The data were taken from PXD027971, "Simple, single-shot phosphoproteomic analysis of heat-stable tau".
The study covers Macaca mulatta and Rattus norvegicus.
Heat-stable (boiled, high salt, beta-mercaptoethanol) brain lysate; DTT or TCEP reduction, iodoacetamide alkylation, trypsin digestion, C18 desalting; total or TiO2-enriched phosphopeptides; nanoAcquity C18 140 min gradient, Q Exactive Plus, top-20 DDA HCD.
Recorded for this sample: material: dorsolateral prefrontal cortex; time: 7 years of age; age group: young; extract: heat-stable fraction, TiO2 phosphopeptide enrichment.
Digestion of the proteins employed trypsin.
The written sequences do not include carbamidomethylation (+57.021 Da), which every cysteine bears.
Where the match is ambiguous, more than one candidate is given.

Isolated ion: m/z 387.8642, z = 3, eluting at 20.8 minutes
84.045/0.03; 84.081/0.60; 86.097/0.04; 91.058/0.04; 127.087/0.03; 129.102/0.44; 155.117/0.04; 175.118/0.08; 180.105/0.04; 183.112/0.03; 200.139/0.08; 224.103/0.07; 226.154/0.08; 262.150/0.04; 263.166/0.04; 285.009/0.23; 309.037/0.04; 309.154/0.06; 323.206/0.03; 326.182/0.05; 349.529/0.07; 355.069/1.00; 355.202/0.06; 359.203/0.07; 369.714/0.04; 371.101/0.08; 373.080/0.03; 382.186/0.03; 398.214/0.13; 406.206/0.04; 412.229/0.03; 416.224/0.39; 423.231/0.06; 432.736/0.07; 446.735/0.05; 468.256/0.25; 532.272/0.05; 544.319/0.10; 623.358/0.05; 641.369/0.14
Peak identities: 84.081 Imm-K-NH3, 416.224 y4, 468.256 y10-H3PO4 2+, 641.369 y6, 398.214 y4-H2O, 544.319 y5, 175.118 y1, 200.139 b2, 359.203 y3, 432.736 y9-H3PO4 2+, 423.231 b5-H3PO4, 355.202 precursor-H3PO4 3+, 326.182 b4-H3PO4, 623.358 y6-H2O, 369.714 y7 2+, 180.105 y3 2+, 262.150 y2, 382.186 precursor-NH3 3+, 323.206 int(PPK), 183.112 b2-NH3
Best match: KAS(ph)GPPKGPSR (99%)
Chemical formula: C46H81N16O17P; Monoisotopic mass: 1160.5703 Da; Precursor mass error: +0.4 ppm; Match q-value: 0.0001; Source protein: Cysteine-rich protein 2 (CRIP2, A0A1D5QHS1); Organism: Macaca mulatta